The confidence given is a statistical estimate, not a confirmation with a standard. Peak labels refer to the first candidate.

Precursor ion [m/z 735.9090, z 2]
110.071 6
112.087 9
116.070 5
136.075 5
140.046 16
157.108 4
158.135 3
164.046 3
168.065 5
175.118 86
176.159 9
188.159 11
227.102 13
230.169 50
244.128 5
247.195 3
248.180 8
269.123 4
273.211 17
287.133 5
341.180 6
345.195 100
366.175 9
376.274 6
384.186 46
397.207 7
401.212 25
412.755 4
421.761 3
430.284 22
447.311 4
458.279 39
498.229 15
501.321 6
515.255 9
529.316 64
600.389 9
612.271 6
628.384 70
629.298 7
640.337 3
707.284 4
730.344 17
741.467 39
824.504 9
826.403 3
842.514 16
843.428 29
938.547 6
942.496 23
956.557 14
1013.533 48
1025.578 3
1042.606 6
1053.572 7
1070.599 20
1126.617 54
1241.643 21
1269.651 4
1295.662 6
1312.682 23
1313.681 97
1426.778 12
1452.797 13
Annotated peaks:
mz,ion
175.118,y1
401.212,y3
515.255,y4
629.298,y5
730.344,y6
843.428,y7
942.496,y8
1013.533,y9
1126.617,y10
345.195,b1
458.279,b2
529.316,b3
628.384,b4
741.467,b5
842.514,b6
956.557,b7
1070.599,b8
157.108,y1-H2O
287.133,y2-NH3
384.186,y3-NH3
498.229,y4-NH3
612.271,y5-NH3
826.403,y7-NH3
824.504,b6-H2O
938.547,b7-H2O
1053.572,b8-NH3
430.284,a2
501.321,a3
600.389,a4
1042.606,a8
227.102,internal-PE
112.087,immonium R-NH3
230.169,tag ion
Best hit: (tmt)-DIAVLTNNPER
Confidence: 99%
Modifications: a TMT 6/10/11-plex tag on the N-terminus
Precursor mass error: -0.4 ppm
Explained intensity: 73%
Cleavages seen: 9 of 10
Organism: Nematostella vectensis
Observed mass: 1469.803 Da
Residues the ladder does not order: P9-E10

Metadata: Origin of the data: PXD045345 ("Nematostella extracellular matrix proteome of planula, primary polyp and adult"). The sample was obtained from Nematostella vectensis. The study defines the extracellular matrix proteome (matrisome) of the sea anemone Nematostella vectensis and how it changes across life stages. Decellularized mesoglea from planula larvae (3 dpf), primary polyps (10 dpf) and adults was analysed in biological triplicates by TMT9plex quantitative proteomics with high pH fractionation. Digestion of the proteins employed trypsin. What were the spectra measured on? Q Exactive.